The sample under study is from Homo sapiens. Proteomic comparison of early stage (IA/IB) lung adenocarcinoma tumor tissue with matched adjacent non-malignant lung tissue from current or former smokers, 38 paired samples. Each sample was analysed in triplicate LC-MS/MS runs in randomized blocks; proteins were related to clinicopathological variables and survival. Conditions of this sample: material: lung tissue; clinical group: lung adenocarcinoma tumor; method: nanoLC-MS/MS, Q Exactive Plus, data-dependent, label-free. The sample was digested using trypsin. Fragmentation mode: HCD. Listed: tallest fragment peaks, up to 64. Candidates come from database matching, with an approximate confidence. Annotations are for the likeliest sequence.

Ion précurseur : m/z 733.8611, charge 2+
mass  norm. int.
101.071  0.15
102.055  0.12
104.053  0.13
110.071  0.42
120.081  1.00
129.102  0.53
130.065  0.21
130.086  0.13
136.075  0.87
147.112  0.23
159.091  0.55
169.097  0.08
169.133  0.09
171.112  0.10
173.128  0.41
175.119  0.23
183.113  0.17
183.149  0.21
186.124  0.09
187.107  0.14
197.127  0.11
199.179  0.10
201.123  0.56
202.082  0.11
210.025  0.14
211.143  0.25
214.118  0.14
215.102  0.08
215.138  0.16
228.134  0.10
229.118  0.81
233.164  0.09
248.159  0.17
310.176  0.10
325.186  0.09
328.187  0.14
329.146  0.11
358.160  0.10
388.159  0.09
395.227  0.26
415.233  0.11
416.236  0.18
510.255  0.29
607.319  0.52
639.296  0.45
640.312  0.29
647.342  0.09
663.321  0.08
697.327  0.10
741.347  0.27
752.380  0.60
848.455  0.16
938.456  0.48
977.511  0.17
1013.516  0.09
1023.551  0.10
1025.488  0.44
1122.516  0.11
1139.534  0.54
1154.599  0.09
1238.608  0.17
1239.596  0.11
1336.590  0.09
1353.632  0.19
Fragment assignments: 147.11 (y1 +K); 248.16 (y2 +T); 395.23 (y3 +F); 510.26 (y4 +N[Deamidated]); 639.30 (y5 +E); 752.38 (y6 +I); 938.46 (y7 +W); 1025.49 (y8 +S); 1139.53 (y9 +N); 1238.61 (y10 +V); 1353.63 (y11 +D); 229.12 (b2 +ID); 328.19 (b3 +V); 129.10 (y1-H2O); 130.09 (y1-NH3); 1122.52 (y9-NH3); 1336.59 (y11-NH3); 310.18 (b3-H2O); 697.33 (b6-H2O); 201.12 (a2); 186.12 (int(VN-CO)); 187.11 (int(DV-CO)); 202.08 (int(NS)); 214.12 (int(VN)); 215.10 (int(DV)); 329.15 (int(DVN)); 358.16 (int(IEN[Deamidated])); 388.16 (int(NSW)); 102.06 (Imm-E); 120.08 (Imm-F); 159.09 (Imm-W)
Proposed peptides: {"IDVNSWIEN[Deamidated]FTK": "99%"}
PTMs: deamidation on N9
Theoretical neutral mass: 1465.7089 Da
Mass error: -0.9 ppm
Matched intensity: 58%
Backbone bonds with an ion: 11 of 11
From protein: Voltage-dependent calcium channel subunit alpha-2/delta-1 (CACNA2D1, P54289)
Precursor neutral mass: 1465.708 Da
Order not fixed by the main ion series: none